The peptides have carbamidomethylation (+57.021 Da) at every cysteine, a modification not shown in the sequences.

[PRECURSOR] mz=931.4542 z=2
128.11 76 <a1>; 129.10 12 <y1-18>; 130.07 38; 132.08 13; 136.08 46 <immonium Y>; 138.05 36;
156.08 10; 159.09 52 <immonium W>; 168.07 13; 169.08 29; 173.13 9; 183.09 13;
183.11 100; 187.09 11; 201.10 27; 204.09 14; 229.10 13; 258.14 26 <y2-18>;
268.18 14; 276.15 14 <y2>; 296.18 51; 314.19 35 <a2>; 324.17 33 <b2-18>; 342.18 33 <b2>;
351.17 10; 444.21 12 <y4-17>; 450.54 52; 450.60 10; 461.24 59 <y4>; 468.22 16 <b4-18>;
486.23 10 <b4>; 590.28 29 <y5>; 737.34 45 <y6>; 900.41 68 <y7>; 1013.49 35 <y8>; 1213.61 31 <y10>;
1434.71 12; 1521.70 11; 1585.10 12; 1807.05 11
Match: [Acetyl]-LWSGYSLLYFEGQEK (secure, 99%)
PTMs: acetylation on the N-terminus; Calculated monoisotopic mass: 1860.8934 Da; Intensity explained: 56%; Cleavages seen: 9 of 14; Protein match: Collagen alpha-2(IV) chain (COL4A2, P08572); Position in protein: 1511-1525; Observed mass: 1860.894 Da; Order not shown by the fragments: L1-W2, S3-G4, S6-L7, G12-Q13, E14-K15

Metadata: The sample comes from Homo sapiens. Sample conditions: health: Merkel cell carcinoma; material: extracellular vesicles (exosomes) from cell culture; strain: MCC13. The peptides come from proteins digested with trypsin. Fragmentation = HCD.